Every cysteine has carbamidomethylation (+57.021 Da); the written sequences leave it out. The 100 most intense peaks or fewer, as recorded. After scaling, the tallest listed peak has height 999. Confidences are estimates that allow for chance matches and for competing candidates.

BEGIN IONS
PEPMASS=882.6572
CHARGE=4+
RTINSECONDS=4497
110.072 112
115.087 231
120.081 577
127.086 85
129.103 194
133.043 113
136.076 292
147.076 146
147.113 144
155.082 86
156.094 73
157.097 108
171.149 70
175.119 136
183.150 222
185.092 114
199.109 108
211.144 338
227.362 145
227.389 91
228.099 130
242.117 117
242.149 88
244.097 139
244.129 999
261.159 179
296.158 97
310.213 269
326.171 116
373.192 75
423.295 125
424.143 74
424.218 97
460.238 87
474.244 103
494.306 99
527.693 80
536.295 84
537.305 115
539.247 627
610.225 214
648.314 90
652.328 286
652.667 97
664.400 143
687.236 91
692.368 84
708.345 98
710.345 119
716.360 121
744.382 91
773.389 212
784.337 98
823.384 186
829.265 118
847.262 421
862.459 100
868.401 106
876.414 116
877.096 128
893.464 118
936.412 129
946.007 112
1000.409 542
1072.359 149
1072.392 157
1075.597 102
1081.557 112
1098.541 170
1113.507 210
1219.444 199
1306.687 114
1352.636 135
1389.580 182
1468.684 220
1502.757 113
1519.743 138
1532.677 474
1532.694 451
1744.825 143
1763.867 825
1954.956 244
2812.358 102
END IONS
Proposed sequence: AHM(ox)EDSCPQFLGPSPLVIPM(ox)NHETDVNFQGK (confidence 0.90)
Modified residues: oxidation on M3 and oxidation on M20; Monoisotopic mass: 3526.5956 Da; Cleavages seen: 12 of 30; Taxon: Homo sapiens; Observed mass: 3526.600 Da; Residues the ladder does not order: A1-S6, P8-Q9, P13-S14, P15-L16, P19-D25, V26-G30
Fragment annotation: 110.072 [imm(H)]; 120.081 [imm(F)]; 129.103 [y1-18]; 133.043 [imm(C(cam))]; 147.113 [y1]; 310.213 [internal PLV]; 423.295 [internal PLVI]; 424.143 [b7^2]; 527.693 [b9-18^2]; 610.225 [b10^2]; 652.328 [y17^3]; 652.667 [y17^3 M+1]; 687.236 [b6]; 692.368 [y6]; 823.384 [y14^2]; 829.265 [b7-18]; 847.262 [b7]; 1072.392 [b9]; 1098.541 [y20^2]; 1219.444 [b10]; 1389.580 [b12]; 1468.684 [y13-64]; 1532.677 [y13]; 1744.825 [y15]; 1954.956 [y17]

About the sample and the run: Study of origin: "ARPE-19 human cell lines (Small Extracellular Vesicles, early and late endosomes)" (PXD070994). The biological source of the sample is Homo sapiens. Sample conditions: strain: ARPE-19; material: small extracellular vesicles. The protease here was trypsin. The measurements were made on Q Exactive HF.